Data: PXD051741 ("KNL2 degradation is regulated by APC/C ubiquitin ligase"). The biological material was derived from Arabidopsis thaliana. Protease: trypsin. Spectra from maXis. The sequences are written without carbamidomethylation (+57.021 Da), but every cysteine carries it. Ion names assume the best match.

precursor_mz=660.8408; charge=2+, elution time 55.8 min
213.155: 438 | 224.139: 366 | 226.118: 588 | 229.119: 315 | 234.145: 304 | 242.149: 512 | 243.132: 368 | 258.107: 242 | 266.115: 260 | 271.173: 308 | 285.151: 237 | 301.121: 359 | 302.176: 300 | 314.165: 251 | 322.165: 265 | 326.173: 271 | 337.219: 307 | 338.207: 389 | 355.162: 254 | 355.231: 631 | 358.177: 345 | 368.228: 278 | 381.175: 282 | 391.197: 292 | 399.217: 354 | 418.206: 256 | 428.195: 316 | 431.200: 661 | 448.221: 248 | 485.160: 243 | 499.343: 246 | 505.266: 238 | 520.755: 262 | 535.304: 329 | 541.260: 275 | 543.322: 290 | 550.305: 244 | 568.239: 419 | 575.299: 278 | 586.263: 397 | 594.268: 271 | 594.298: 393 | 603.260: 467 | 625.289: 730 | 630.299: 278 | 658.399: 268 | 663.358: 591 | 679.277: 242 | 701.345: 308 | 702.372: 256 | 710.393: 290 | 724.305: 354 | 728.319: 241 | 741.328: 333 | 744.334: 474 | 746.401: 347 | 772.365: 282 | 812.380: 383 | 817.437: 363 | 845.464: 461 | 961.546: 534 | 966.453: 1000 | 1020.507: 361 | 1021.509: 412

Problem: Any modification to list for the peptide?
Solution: No, there is none to report.

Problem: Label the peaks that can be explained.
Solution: y_3 +FQH (431.200); y_4 +Y (594.268); y_5 +F (741.328); y_7 +PQ (966.453); b_2 +QL (242.149); b_3 +I (355.231); y_5-NH3 (724.305); b_2-H2O (224.139); b_3-H2O (337.219); b_3-NH3 (338.207); b_6-NH3 (710.393); b_8-NH3 (1020.507); internal QFYF (586.263); b_8-NH3 iso1 (1021.509)

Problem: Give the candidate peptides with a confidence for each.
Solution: QLIPQFYFQH (prob. 99%)